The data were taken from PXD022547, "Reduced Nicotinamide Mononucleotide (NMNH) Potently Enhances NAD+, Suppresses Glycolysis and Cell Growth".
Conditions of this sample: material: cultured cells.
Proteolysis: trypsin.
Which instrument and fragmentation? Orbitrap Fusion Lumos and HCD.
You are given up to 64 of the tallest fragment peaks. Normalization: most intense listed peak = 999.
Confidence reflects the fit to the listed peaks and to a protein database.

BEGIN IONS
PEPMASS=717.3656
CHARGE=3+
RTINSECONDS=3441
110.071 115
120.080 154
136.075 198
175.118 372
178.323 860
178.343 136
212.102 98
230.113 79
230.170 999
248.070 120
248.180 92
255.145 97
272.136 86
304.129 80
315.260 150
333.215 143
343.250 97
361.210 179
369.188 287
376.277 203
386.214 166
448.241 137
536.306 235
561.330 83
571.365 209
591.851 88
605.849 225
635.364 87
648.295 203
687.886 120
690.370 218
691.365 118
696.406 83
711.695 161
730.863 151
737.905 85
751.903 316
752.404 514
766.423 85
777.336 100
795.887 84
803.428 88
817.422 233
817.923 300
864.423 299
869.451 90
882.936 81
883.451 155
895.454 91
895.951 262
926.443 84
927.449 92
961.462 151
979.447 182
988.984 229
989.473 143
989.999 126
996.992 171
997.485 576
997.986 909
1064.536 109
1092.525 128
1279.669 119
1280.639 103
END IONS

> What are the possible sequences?
[+229.1629]-MSIEYK[+229.1629]YEMMPNR
Reliability: confident, 99%

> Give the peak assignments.
175.118 = y1, 386.214 = y3, 648.295 = y5, 777.336 = y6, 730.863 = y9++, 895.454 = y12++, 361.210 = b1, 448.241 = b2, 561.330 = b3, 690.370 = b4, 605.849 = b6++, 751.903 = b8++, 817.422 = b9++, 882.936 = b10++, 272.136 = y2-NH3, 369.188 = y3-NH3, 1280.639 = y8-NH3, 333.215 = a1, 711.695 = prec-NH3+++, 136.075 = immonium Y, 230.170 = tag ion, 752.404 = b8++ isotope, 817.923 = b9++ isotope

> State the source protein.
NF-kappa-B-repressing factor (NKRF, O15226), residues 362 to 374.

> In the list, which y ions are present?
y1, y3, y5, y6, y9 and y12.